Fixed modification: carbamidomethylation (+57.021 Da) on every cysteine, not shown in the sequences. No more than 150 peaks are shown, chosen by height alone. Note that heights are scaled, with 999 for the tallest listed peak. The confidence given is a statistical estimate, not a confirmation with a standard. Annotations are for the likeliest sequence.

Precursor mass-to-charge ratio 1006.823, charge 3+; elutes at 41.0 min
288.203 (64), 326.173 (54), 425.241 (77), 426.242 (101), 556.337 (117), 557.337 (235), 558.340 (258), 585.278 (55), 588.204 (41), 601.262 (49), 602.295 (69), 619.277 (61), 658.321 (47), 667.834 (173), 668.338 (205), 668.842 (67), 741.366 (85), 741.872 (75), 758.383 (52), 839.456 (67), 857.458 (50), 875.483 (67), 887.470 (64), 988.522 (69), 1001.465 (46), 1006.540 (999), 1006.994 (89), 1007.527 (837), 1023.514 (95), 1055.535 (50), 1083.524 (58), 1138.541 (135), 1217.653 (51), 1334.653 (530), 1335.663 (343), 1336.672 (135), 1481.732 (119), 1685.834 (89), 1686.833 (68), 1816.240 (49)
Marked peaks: 288.203 = y2, 1023.514 = y8, 1138.541 = y9, 1334.653 = y11, 667.834 = y11 2+, 1481.732 = y12, 741.366 = y12 2+, 1685.834 = y14, 602.295 = b6, 585.278 = b6-NH3, 619.277 = internal PEYGAT, 668.338 = y11 2+ isotope, 668.842 = y11 2+ 2nd isotope, 741.872 = y12 2+ isotope, 1335.663 = y11 isotope, 1336.672 = y11 2nd isotope, 1686.833 = y14 isotope
Top hit: TIANMAPEYGATIGFFPVDEESLNYLR
Match confidence: good
Modifications: none; Formula: C137H204N32O43S; Intensity explained: 40%; Bond coverage: 7 of 26; From protein: Aconitate hydratase (acnA, Q1DCK3); Location: 296-322; Species: Myxococcus xanthus; Peptide ends: one end was not made by the enzyme; Stretches of unproven order: T1-A6, P7-I13, G14-F15, P17-V18, E20-Y25, L26-R27

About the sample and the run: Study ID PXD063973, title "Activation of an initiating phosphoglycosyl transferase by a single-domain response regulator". Organism(s): Myxococcus xanthus DK 1622. Conditions of this sample: strain: DK1622 background; material: cells. Protease used: trypsin. Fragmentation was carried out by HCD, with Orbitrap Exploris 480 as the instrument.